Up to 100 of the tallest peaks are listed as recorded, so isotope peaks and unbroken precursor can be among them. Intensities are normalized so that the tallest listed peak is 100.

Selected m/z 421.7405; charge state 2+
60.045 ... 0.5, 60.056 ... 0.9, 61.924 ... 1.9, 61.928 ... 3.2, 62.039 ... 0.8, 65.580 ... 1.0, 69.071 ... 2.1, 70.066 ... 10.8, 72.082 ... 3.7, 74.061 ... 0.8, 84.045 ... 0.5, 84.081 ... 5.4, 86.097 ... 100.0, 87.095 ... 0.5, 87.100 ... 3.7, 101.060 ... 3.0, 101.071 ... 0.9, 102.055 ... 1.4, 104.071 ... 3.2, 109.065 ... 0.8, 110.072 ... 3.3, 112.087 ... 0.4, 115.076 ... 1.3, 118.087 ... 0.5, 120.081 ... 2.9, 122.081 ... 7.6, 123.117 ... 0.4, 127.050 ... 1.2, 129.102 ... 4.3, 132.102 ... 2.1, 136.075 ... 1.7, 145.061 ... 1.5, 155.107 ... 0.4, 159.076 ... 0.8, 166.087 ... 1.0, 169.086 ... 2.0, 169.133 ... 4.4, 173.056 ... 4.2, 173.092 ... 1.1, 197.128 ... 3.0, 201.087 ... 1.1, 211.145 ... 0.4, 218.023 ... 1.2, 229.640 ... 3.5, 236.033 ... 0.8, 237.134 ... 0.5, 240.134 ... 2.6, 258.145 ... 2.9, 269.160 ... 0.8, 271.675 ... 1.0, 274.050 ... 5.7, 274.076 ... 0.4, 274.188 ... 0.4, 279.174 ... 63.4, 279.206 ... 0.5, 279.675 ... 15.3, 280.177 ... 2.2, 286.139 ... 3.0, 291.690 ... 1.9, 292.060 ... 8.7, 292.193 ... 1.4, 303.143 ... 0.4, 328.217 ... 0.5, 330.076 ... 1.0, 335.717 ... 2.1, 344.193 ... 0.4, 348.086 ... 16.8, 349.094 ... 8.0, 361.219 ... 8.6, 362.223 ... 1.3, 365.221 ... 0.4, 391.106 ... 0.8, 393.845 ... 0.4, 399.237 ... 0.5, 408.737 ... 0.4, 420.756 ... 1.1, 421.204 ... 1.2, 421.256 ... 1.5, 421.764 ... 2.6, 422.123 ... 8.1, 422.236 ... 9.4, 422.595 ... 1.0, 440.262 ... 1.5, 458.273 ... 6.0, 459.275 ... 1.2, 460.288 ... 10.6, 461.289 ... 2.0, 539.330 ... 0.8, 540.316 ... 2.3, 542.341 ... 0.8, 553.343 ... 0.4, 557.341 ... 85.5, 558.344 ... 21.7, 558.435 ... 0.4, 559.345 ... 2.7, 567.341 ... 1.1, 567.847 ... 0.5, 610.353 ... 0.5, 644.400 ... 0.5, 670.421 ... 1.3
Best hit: GDIPVSRV
Est. probability: 0.95
Error: +0.8 ppm
Cleavages seen: 6 of 7
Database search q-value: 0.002
Source protein: ADP-ribosylation factor-binding protein GGA2 (GGA2, Q9UJY4)
Measured neutral mass: 841.466 Da
Residues the ladder does not order: G1-D2
Ion assignments: 118.087 -> y1 | 274.188 -> y2 | 361.219 -> y3 | 460.288 -> y4 | 557.341 -> y5 | 279.174 -> y5^2 | 670.421 -> y6 | 335.717 -> y6^2 | 173.056 -> b2 | 286.139 -> b3 | 344.193 -> y3-NH3 | 539.330 -> y5-H2O | 540.316 -> y5-NH3 | 145.061 -> a2 | 258.145 -> a3 | 169.133 -> internal PV-CO | 197.128 -> internal PV | 211.145 -> internal IP | 440.262 -> internal PVSR | 60.045 -> imm S | 70.066 -> imm P | 72.082 -> imm V | 86.097 -> imm L/I | 112.087 -> imm R-NH3 | 87.100 -> imm L/I+i | 279.675 -> y5^2+i | 280.177 -> y5^2+2i | 362.223 -> y3+i | 461.289 -> y4+i | 558.344 -> y5+i | 559.345 -> y5+2i

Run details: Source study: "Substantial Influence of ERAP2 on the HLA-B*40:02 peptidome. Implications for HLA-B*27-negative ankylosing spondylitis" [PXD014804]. The sample was obtained from Homo sapiens. Recorded for this sample: strain: HMy2.C1R transfected with HLA-B*40:02; material: B lymphoblastoid cells; extract: HLA class I-bound peptides (W6/32 immunoaffinity, acid elution). Undigested sample; no protease applied. Run on Q Exactive, fragmented with HCD.